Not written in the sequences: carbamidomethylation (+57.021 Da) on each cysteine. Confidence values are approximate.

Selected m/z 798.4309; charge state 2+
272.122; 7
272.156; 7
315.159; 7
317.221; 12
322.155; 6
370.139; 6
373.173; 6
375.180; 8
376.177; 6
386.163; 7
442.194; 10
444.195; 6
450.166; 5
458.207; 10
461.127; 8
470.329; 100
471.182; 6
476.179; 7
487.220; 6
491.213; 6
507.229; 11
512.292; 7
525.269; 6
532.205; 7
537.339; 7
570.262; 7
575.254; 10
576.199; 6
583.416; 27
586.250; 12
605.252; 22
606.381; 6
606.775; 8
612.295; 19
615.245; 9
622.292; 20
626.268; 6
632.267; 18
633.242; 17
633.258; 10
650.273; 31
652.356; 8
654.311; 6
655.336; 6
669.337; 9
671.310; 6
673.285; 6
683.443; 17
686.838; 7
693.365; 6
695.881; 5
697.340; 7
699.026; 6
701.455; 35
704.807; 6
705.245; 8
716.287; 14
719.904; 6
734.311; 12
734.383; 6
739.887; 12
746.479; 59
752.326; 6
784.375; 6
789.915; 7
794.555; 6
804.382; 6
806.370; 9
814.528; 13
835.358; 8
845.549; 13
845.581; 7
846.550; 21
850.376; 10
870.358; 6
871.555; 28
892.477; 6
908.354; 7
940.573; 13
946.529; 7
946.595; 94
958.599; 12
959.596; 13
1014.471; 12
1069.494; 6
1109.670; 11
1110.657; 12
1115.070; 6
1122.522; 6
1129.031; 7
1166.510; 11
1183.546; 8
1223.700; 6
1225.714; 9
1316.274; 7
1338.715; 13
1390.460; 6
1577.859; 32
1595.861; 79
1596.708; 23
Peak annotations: 470.329 -> y4, 583.416 -> y5, 746.479 -> y6, 845.549 -> y7, 946.595 -> y8, 1109.670 -> y9, 1223.700 -> y10, 1338.715 -> y11, 373.173 -> b4, 487.220 -> b5, 650.273 -> b6, 632.267 -> b6-H2O, 633.258 -> b6-NH3, 734.311 -> b7-NH3, 789.915 -> precursor-NH3²⁺, 1595.861 -> precursor, 272.122 -> GVD internal, 386.163 -> GVDN internal
Proposed sequence: TGVDNYTVYLPLLK 90%
PTMs: none
Precursor mass error: -8.4 ppm
Protein: Uncharacterized conserved protein UCP016719 (Fjoh_4806, A5FAG3)
Protein positions: 21-34
Species: Flavobacterium johnsoniae
Observed mass: 1594.847 Da

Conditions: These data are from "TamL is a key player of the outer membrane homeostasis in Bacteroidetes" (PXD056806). Source species: Flavobacterium johnsoniae. Sample conditions: medium: CYE medium. Digestion protease: trypsin. These spectra were measured on timsTOF Pro.